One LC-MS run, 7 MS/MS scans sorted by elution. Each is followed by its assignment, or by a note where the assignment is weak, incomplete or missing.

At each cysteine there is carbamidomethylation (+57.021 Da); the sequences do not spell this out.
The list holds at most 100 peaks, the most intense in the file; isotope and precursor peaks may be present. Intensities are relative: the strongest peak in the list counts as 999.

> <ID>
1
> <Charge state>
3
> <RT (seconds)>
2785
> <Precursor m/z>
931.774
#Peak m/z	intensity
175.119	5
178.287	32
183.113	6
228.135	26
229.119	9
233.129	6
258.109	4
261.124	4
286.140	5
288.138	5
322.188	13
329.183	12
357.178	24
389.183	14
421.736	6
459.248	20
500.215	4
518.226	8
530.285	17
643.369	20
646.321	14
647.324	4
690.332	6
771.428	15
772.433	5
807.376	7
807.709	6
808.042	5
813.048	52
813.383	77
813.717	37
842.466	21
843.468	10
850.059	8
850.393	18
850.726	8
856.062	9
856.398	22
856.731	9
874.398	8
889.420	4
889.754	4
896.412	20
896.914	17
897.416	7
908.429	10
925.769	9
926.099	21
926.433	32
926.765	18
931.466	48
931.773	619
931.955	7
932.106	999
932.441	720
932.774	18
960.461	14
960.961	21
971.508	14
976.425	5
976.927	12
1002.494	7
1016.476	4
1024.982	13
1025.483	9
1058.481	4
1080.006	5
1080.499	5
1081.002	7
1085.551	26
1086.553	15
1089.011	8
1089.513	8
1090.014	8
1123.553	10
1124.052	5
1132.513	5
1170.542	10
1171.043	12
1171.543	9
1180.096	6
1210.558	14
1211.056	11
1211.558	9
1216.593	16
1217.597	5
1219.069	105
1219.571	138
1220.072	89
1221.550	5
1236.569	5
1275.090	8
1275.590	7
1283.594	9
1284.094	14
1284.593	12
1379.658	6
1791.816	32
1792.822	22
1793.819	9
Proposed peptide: AGVEPYQEKPGEEYMNEAQLAHFR (0.99)
Monoisotopic mass: 2792.2864 Da
Intensity explained: 90%
Peptide ends: one end was not made by the enzyme
Order not shown by the fragments: A1-V3, P10-E13
Assigned peaks:
ion	m/z
y1	175.119
y2	322.188
y3	459.248
y4	530.285
y5	643.369
y6	771.428
y7	842.466
y7^2	421.736
y8	971.508
y9	1085.551
y10	1216.593
y11	1379.658
y11^2	690.332
y15	1791.816
y15^2	896.412
y16^2	960.461
y17^2	1024.982
y18^2	1089.011
y19^2	1170.542
y20^2	1219.069
y21^2	1283.594
y21^3	856.062
b3	228.135
b4	357.178
b8	874.398
b9	1002.494
b17^2	976.425
b20^2	1132.513
b22^2	1236.569
y17-NH3^2	1016.476
y18-H2O^2	1080.006
y20-NH3^2	1210.558
a4	329.183
precursor-H2O^3	925.769
precursor-NH3^3	926.099
precursor^3	931.773
int. VE	229.119
int. PY-CO	233.129
int. QE	258.109
int. PY	261.124
int. GVE	286.140
int. PYQ	389.183
int. EPYQ	518.226
int. PYQEK	646.321
int. PYQEK M+1	647.324
y6 M+1	772.433
y7 M+1	843.468
y21^3 M+1	856.398
y21^3 M+2	856.731
y15^2 M+1	896.914
y15^2 M+2	897.416
precursor-NH3^3 M+1	926.433
precursor-NH3^3 M+2	926.765
precursor^3 M+1	932.106
precursor^3 M+2	932.441
precursor^3 M+3	932.774
y16^2 M+1	960.961
b17^2 M+1	976.927
y17^2 M+1	1025.483
y18-H2O^2 M+1	1080.499
y18-H2O^2 M+2	1081.002
y9 M+1	1086.553
y18^2 M+1	1089.513
y18^2 M+2	1090.014
y19^2 M+1	1171.043
y19^2 M+2	1171.543
y20-NH3^2 M+1	1211.056
y20-NH3^2 M+2	1211.558
y10 M+1	1217.597
y20^2 M+1	1219.571
y20^2 M+2	1220.072
y21^2 M+1	1284.094
y21^2 M+2	1284.593
y15 M+1	1792.822
y15 M+2	1793.819

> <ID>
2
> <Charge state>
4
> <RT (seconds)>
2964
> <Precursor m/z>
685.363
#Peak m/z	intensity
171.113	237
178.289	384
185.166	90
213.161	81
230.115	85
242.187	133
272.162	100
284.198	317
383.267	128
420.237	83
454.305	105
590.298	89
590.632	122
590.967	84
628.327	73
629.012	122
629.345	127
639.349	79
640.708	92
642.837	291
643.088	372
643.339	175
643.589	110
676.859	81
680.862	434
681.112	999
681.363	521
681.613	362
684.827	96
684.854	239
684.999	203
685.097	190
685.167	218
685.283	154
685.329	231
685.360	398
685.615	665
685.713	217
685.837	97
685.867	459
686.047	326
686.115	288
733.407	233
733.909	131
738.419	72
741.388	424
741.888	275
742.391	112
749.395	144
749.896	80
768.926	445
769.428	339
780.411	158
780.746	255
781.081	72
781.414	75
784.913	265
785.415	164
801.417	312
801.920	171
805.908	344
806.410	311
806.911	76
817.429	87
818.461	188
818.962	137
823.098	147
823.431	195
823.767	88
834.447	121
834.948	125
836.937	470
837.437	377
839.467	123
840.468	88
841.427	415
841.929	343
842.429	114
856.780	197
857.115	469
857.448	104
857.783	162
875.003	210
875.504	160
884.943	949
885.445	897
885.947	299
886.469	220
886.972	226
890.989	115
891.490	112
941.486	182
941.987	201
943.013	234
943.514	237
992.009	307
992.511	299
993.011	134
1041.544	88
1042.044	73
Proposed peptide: GLTQGTVVTISAEGEDEQKAVEHLVK (0.99)
Monoisotopic mass: 2737.4134 Da
Intensity explained: 61%
Peptide ends: one end was not made by the enzyme
Order not shown by the fragments: G1-L2, G5-V7, G14-K26
Assigned peaks:
ion	m/z
y13^2	741.388
y14^2	805.908
y15^2	841.427
y16^2	884.943
y16^3	590.298
y17^2	941.486
y18^2	992.009
y19^2	1041.544
y22^3	780.411
y23^3	823.098
y24^3	856.780
y24^4	642.837
b2	171.113
b3	272.162
b7-H2O	639.349
b8-H2O	738.419
b9-H2O	839.467
precursor-H2O^4	680.862
precursor-NH3^4	681.112
precursor^4	685.360
int. LV-CO	185.166
int. LV	213.161
int. TQ	230.115
y16^3 M+1	590.632
y16^3 M+2	590.967
y24^4 M+1	643.088
y24^4 M+2	643.339
y24^4 M+3	643.589
precursor-NH3^4 M+1	681.363
precursor-NH3^4 M+2	681.613
precursor^4 M+1	685.615
precursor^4 M+2	685.867
precursor^4 M+3	686.115
y13^2 M+1	741.888
y13^2 M+2	742.391
y22^3 M+1	780.746
y22^3 M+2	781.081
y22^3 M+3	781.414
y14^2 M+1	806.410
y14^2 M+2	806.911
y23^3 M+1	823.431
y23^3 M+2	823.767
b9-H2O M+1	840.468
y15^2 M+1	841.929
y15^2 M+2	842.429
y24^3 M+1	857.115
y24^3 M+2	857.448
y24^3 M+3	857.783
y16^2 M+1	885.445
y16^2 M+2	885.947
y17^2 M+1	941.987
y18^2 M+1	992.511
y18^2 M+2	993.011
y19^2 M+1	1042.044

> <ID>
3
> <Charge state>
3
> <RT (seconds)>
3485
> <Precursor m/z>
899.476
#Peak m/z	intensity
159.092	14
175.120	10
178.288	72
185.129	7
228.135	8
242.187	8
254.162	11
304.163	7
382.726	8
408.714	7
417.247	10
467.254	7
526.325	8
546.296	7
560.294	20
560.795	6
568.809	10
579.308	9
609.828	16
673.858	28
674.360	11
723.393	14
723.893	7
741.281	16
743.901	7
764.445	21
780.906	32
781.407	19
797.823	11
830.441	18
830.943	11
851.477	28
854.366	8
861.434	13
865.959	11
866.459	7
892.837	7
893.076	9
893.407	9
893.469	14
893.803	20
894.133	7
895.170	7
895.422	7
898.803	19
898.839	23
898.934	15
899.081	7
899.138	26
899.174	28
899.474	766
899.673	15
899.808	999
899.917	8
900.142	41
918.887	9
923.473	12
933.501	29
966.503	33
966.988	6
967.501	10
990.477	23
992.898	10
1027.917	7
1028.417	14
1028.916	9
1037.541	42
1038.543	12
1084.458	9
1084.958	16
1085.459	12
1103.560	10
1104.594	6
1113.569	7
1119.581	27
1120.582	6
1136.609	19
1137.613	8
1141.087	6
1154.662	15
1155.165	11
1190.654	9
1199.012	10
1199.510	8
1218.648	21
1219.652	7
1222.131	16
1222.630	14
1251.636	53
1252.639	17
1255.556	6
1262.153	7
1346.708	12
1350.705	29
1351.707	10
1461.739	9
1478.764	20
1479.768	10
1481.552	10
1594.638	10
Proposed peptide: PRPPMPASVWVQVDVADSPHLIER (0.99)
Monoisotopic mass: 2695.3904 Da
Intensity explained: 83%
Order not shown by the fragments: P1-R2, P3-M5, P6-V9, P19-L21
Assigned peaks:
ion	m/z
y1	175.120
y2	304.163
y3	417.247
y6	764.445
y6^2	382.726
y7	851.477
y8	966.503
y9	1037.541
y10	1136.609
y10^2	568.809
y11	1251.636
y12	1350.705
y13	1478.764
y22^2	1222.131
b2	254.162
b5	579.308
b9	933.501
b9^2	467.254
b10	1119.581
b10^2	560.294
b11	1218.648
b11^2	609.828
b12	1346.708
b12^2	673.858
b13^2	723.393
b14^2	780.906
b15^2	830.441
b16^2	865.959
b17^2	923.473
b18^2	966.988
y13-NH3	1461.739
b8-H2O^2	408.714
a11	1190.654
precursor-H2O^3	893.469
precursor^3	899.474
int. VQ	228.135
imm. W	159.092
b10^2 M+1	560.795
b12^2 M+1	674.360
b13^2 M+1	723.893
b14^2 M+1	781.407
b15^2 M+1	830.943
b16^2 M+1	866.459
precursor-H2O^3 M+1	893.803
precursor-H2O^3 M+2	894.133
precursor^3 M+1	899.808
precursor^3 M+2	900.142
y8 M+1	967.501
y9 M+1	1038.543
b10 M+1	1120.582
y10 M+1	1137.613
b11 M+1	1219.652
y22^2 M+1	1222.630
y11 M+1	1252.639
y12 M+1	1351.707
y13 M+1	1479.768

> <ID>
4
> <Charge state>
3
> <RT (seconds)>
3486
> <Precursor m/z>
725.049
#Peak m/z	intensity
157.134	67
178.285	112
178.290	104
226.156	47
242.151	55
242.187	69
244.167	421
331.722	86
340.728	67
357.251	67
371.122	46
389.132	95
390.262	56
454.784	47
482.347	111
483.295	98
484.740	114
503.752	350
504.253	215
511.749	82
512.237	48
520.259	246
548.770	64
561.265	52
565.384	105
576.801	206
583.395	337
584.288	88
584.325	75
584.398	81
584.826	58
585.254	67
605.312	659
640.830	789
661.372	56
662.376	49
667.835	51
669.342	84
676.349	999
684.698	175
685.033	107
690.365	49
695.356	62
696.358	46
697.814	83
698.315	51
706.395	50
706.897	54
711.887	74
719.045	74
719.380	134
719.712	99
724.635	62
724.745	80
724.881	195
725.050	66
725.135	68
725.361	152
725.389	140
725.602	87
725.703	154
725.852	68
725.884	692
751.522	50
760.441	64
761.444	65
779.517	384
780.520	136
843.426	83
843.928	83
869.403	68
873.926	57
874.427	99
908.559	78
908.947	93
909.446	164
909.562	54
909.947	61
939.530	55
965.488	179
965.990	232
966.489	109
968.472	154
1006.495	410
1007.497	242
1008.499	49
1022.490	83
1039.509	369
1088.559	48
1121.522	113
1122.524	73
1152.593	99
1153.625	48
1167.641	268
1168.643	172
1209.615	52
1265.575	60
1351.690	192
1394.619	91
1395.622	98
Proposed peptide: no peptide assigned

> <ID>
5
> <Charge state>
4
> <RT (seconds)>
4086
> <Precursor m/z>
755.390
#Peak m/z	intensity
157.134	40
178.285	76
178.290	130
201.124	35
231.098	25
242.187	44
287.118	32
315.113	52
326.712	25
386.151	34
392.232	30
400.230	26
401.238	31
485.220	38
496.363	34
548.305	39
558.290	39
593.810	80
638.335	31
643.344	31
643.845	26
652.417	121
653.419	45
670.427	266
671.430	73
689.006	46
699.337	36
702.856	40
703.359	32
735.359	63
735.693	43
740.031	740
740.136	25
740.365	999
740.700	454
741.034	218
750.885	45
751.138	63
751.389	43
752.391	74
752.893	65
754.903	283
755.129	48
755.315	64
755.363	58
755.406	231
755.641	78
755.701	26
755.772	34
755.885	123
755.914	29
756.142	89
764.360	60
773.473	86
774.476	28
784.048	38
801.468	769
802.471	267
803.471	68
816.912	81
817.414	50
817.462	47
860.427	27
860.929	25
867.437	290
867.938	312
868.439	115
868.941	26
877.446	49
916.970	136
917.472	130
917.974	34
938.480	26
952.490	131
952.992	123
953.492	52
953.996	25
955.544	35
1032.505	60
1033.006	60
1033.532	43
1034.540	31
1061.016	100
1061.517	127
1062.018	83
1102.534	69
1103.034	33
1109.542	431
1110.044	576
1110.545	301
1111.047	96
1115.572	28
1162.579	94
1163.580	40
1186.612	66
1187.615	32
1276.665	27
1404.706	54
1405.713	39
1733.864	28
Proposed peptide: no peptide assigned

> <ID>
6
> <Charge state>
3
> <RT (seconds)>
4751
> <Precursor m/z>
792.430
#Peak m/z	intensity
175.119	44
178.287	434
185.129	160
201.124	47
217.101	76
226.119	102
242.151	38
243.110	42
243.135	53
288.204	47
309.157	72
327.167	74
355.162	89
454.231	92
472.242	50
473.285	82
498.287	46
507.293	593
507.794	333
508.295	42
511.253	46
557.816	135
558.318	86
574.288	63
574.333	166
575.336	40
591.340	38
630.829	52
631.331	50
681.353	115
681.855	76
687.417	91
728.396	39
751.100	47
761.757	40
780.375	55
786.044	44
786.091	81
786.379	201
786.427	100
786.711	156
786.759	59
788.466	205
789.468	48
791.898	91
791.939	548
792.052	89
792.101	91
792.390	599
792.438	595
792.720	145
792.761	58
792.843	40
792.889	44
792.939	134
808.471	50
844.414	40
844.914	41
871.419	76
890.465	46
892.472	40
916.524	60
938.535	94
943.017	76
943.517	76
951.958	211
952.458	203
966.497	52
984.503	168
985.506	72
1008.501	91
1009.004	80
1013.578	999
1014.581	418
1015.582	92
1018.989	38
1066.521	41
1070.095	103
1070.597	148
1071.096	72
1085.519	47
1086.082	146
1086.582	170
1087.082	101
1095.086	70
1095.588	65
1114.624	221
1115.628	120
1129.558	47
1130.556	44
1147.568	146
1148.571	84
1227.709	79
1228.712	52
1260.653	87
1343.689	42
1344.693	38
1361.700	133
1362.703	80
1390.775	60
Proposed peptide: EGSVVGAAEALYLTPQTITGQIR isolated at M+1 (0.99)
Monoisotopic mass: 2373.2540 Da
Intensity explained: 51%
Order not shown by the fragments: E1-V5, G6-A10, G20-Q21
Assigned peaks:
ion	m/z
y1	175.119
y2	288.204
y4	473.285
y5	574.333
y6	687.417
y7	788.466
y8	916.524
y9	1013.578
y9^2	507.293
y10	1114.624
y10^2	557.816
y11	1227.709
y12	1390.775
b5	472.242
b10	871.419
b11	984.503
b12	1147.568
b13	1260.653
b14	1361.700
y9-H2O^2	498.287
y18-H2O^2	943.017
b4-H2O	355.162
b5-H2O	454.231
b6-H2O	511.253
b11-H2O	966.497
b12-H2O	1129.558
b14-H2O	1343.689
precursor-H2O^3	786.091
int. AL	185.129
int. PQ	226.119
int. QI	242.151
int. TPQ-H2O	309.157
int. TPQ	327.167
y9^2 M+1	507.794
y9^2 M+2	508.295
y10^2 M+1	558.318
y5 M+1	575.336
precursor-H2O^3 M+1	786.427
precursor-H2O^3 M+2	786.759
y7 M+1	789.468
y18-H2O^2 M+1	943.517
b11 M+1	985.506
y9 M+1	1014.581
y9 M+2	1015.582
y10 M+1	1115.628
b12-H2O M+1	1130.556
b12 M+1	1148.571
y11 M+1	1228.712
b14-H2O M+1	1344.693
b14 M+1	1362.703

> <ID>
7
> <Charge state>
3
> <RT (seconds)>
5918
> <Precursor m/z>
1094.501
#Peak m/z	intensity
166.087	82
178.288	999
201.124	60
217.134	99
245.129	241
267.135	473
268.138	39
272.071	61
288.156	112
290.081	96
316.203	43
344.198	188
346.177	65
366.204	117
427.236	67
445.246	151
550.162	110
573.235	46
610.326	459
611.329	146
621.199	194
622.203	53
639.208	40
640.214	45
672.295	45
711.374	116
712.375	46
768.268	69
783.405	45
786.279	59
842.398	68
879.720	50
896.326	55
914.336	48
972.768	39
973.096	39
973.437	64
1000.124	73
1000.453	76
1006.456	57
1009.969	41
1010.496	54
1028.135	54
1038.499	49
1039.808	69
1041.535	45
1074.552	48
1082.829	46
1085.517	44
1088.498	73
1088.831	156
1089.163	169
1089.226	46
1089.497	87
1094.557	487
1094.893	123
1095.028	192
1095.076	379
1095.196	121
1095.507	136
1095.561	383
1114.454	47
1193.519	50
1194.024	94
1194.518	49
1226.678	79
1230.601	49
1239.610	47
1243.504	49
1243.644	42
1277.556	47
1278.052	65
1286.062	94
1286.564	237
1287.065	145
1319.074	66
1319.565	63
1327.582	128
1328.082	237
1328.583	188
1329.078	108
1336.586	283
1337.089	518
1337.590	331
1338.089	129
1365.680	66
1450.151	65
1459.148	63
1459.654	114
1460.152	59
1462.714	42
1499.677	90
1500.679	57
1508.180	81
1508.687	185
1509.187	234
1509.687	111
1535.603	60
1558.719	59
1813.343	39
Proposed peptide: ECYDAFQSLEYEVNTLHTANGQTPFVTF (0.99)
Monoisotopic mass: 3280.4659 Da
Intensity explained: 56%
Peptide ends: one end was not made by the enzyme
Order not shown by the fragments: E1-C2, Y3-A5, S8-L9, Y11-E12, V13-A19, G21-Q22, P24-F25
Assigned peaks:
ion	m/z
y1	166.087
y2	267.135
y3	366.204
y5	610.326
y6	711.374
y9	1010.496
b2	290.081
b5	639.208
b6	786.279
b7	914.336
b9	1114.454
b10	1243.504
b12	1535.603
b20^2	1193.519
b22^2	1286.062
b23^2	1336.586
b26^2	1508.180
b27^2	1558.719
y22-H2O^2	1239.610
b2-H2O	272.071
b4-H2O	550.162
b5-H2O	621.199
b6-H2O	768.268
b7-H2O	896.326
b22-NH3^2	1277.556
b23-H2O^2	1327.582
b23-NH3^2	1328.082
b26-NH3^2	1499.677
precursor-H2O^3	1088.498
int. PFV	344.198
int. TPF	346.177
int. TPFV	445.246
y2 M+1	268.138
y5 M+1	611.329
b5-H2O M+1	622.203
y6 M+1	712.375
precursor-H2O^3 M+1	1088.831
precursor-H2O^3 M+2	1089.163
precursor-H2O^3 M+3	1089.497
b20^2 M+1	1194.024
b20^2 M+2	1194.518
b22-NH3^2 M+1	1278.052
b22^2 M+1	1286.564
b22^2 M+2	1287.065
b23-NH3^2 M+1	1328.583
b23-NH3^2 M+2	1329.078
b23^2 M+1	1337.089
b23^2 M+2	1337.590
b23^2 M+3	1338.089
b26^2 M+1	1508.687
b26^2 M+2	1509.187
b26^2 M+3	1509.687

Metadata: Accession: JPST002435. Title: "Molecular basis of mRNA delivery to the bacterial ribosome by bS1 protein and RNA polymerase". Derived from Escherichia coli. Sample conditions: fraction: peptide SEC fraction 7. Cleaved with trypsin. These are HCD spectra acquired on Orbitrap Fusion Lumos.